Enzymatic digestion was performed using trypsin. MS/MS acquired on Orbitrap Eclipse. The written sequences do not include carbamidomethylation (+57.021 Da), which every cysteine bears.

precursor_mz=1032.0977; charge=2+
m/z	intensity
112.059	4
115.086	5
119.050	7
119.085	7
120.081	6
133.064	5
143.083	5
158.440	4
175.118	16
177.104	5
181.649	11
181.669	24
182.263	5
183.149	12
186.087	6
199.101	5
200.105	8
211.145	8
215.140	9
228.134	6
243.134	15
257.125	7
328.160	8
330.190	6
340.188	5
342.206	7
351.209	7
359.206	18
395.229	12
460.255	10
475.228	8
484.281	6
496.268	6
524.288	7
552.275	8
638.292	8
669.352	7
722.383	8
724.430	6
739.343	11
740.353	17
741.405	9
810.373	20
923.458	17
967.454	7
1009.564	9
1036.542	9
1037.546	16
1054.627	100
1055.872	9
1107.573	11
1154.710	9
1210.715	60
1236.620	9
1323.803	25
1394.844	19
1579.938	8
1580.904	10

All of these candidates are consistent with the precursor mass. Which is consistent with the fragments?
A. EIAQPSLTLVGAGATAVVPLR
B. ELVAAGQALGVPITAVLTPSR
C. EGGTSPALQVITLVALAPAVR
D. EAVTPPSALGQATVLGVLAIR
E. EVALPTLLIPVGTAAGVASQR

B. Tally of matched b and y ions: 2 for A, 13 for B, 1 for C, 1 for D and 2 for E.

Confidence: 99%
Labelled peaks: 1054.627 y10, 1210.715 y12, 1323.803 y13, 1394.844 y14, 359.206 y3, 175.118 y1, 243.134 b2, 395.229 b4-H2O, 183.149 int PI-CO, 460.255 y4, 1009.564 b11, 215.140 a2, 328.160 int AAGQ, 722.383 b8-H2O, 211.145 int PI, 1579.938 y16, 200.105 int QA, 342.206 b3, 257.125 int AGQ, 669.352 b7, 484.281 b5, 186.087 int GQ, 143.083 int AA, 115.086 int AA-CO